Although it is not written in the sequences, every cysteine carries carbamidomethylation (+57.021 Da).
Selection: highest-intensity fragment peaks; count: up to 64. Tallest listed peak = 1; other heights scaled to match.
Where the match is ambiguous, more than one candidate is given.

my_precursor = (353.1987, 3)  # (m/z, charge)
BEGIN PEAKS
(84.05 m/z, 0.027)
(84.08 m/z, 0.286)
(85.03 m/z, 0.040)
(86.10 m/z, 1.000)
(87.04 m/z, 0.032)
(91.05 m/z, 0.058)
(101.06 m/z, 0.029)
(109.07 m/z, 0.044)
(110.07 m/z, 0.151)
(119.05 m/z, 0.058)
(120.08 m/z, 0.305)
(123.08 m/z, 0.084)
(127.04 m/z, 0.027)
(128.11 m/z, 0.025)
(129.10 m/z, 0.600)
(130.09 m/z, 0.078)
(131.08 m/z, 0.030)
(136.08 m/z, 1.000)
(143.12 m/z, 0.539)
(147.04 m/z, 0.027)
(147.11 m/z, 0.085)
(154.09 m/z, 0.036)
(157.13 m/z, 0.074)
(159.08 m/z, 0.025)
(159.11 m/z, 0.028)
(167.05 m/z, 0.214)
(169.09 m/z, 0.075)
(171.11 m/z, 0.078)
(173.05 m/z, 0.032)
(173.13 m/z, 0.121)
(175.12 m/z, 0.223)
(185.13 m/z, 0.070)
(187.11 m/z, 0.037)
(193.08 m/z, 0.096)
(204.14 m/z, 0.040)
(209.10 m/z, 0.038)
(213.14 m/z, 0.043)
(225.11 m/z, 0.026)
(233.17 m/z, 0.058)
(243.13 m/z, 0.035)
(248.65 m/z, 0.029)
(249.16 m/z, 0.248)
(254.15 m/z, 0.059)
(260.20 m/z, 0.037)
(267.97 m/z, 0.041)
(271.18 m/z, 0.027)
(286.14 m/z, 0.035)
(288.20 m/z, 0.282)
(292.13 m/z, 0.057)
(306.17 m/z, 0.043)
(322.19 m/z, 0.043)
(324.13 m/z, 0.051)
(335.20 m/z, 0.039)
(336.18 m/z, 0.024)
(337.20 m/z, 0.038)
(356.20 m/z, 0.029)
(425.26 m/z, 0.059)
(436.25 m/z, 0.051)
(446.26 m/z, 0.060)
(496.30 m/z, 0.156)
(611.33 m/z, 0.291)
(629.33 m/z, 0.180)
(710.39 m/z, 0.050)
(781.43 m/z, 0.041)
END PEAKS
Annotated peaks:
* 175.12 = y1+ +R
* 288.20 = y2+ +I
* 425.26 = y3+ +H
* 213.14 = y3++
* 496.30 = y4+ +A
* 248.65 = y4++
* 611.33 = y5+ +D
* 306.17 = y5++
* 710.39 = y6+ +V
* 781.43 = y7+ +A
* 271.18 = y2-NH3+
* 249.16 = a2+
* 143.12 = internal AV-CO
* 157.13 = internal IA-CO
* 171.11 = internal AV
* 185.13 = internal IA
* 209.10 = internal AH
* 286.14 = internal AVD
* 322.19 = internal AHI
* 324.13 = internal DAH
* 86.10 = imm. L/I
* 110.07 = imm. H
* 136.08 = imm. Y
Best match: YIAVDAHIR (confidence 99%)
Precursor error: +2.5 ppm
Intensity explained: 58%

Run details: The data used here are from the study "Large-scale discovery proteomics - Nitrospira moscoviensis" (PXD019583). The sample comes from Nitrospira moscoviensis. The sample: strain: M-1; genome: NZ_CP011801.1; material: cells; medium: NOB mineral salts medium with nitrite; setting: membrane bioreactor, steady state; extract: membrane protein fraction (DDM solubilised). Digestion of the proteins employed trypsin. Note that the instrument was Q Exactive.